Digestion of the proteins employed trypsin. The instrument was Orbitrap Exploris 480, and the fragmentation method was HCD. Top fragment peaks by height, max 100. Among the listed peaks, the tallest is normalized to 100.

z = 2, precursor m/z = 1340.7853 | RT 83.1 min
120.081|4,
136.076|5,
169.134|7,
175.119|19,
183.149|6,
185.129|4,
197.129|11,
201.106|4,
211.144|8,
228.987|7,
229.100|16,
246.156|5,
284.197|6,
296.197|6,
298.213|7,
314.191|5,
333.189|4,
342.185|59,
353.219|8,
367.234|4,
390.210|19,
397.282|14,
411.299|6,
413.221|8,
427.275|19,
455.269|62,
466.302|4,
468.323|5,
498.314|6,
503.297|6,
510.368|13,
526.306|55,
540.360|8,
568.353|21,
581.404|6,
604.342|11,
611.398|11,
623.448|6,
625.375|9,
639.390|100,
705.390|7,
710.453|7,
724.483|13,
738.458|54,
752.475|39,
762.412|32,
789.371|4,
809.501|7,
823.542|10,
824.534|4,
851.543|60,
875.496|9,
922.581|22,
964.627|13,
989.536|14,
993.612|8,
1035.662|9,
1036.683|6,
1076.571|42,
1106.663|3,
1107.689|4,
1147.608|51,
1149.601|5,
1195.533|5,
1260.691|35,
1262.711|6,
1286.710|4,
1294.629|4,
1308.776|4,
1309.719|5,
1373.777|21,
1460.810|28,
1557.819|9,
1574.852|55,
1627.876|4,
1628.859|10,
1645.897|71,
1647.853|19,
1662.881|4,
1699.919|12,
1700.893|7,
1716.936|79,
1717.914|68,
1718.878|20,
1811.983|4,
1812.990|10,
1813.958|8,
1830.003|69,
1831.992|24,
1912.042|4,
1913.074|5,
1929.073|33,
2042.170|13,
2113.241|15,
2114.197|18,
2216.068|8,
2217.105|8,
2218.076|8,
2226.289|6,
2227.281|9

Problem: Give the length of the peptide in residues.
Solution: 27 residues long.

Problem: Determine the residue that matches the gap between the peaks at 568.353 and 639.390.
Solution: The gap is 71.037, which matches alanine (A), residue mass 71.037.

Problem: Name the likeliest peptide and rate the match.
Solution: IPMIIALVLAANSLLASNIGTTLGSAR [fairly high]

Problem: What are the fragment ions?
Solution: 175.119 = y1, 246.156 = y2, 333.189 = y3, 390.210 = y4, 503.297 = y5, 604.342 = y6, 705.390 = y7, 762.412 = y8, 875.496 = y9, 989.536 = y10, 1076.571 = y11, 1147.608 = y12, 1260.691 = y13, 1373.777 = y14, 1460.810 = y15, 1574.852 = y16, 1645.897 = y17, 1716.936 = y18, 1830.003 = y19, 1929.073 = y20, 2042.170 = y21, 2226.289 = y23, 211.144 = b2, 342.185 = b3, 455.269 = b4, 568.353 = b5, 639.390 = b6, 752.475 = b7, 851.543 = b8, 964.627 = b9, 1035.662 = b10, 1557.819 = y16-NH3, 1627.876 = y17-H2O, 1628.859 = y17-NH3, 1812.990 = y19-NH3, 1912.042 = y20-NH3, 183.149 = a2, 314.191 = a3, 427.275 = a4, 540.360 = a5, 611.398 = a6, 724.483 = a7, 185.129 = internal IA, 201.106 = internal PM-CO, 229.100 = internal PM, 284.197 = internal ALV, 298.213 = internal IIA, 397.282 = internal IALV, 411.299 = internal IIAL, 526.306 = internal PMIIA, 2227.281 = y23 isotope

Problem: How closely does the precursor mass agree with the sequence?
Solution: The calculated m/z is 1340.7751, so the error is +7.6 ppm.

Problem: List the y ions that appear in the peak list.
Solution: y1, y2, y3, y4, y5, y6, y7, y8, y9, y10, y11, y12, y13, y14, y15, y16, y17, y18, y19, y20, y21 and y23.